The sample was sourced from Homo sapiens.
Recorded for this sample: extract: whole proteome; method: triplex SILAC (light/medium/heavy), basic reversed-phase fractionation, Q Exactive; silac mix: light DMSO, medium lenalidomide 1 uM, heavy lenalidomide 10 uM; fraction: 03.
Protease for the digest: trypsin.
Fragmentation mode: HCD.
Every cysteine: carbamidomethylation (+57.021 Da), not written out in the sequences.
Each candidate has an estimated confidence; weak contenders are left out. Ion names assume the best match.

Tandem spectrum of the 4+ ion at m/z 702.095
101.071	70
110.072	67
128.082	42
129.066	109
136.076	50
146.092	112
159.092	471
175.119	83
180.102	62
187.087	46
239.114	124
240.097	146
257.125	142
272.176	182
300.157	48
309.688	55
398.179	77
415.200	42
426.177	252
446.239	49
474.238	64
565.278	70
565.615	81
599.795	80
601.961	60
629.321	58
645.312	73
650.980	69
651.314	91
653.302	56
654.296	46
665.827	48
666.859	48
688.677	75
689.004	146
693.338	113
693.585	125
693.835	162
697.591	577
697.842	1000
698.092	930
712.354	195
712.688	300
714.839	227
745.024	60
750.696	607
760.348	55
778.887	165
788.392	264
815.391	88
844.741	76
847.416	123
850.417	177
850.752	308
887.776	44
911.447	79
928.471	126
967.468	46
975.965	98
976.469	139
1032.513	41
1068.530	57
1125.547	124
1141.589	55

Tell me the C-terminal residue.
R, arginine.

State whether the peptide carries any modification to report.
No, none to report.

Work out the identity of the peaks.
y1+ +R 175.119; y5++ 309.688; y8++ +GSE 446.239; y11++ +SGY 599.795; y13++ +TE 714.839; y14++ +K 778.887; y15++ +H 847.416; y15+++ 565.278; y16++ +Q 911.447; y17++ +E 975.965; y17+++ 650.980; y18++ +I 1032.513; y18+++ 688.677; y19+++ +A 712.354; y20++ +D 1125.547; y20+++ 750.696; y21+++ +I 788.392; y22+++ +W 850.417; b2+ +QQ 257.125; b14+++ 565.615; b2-H2O+ 239.114; b2-NH3+ 240.097; b3-NH3+ 426.177; b5-H2O+ 653.302; a1+ 101.071; precursor-H2O++++ 697.591; precursor-NH3++++ 697.842; IDA internal 300.157; WID internal 415.200; immonium H 110.072; immonium Y 136.076; immonium W 159.092; y17+++ M+1 651.314; precursor-NH3++++ M+1 698.092; y19+++ M+1 712.688; y22+++ M+1 850.752; y17++ M+1 976.469

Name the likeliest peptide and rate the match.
{"QQWIDAIEQHKTESGYGSESSLRR": "99%"}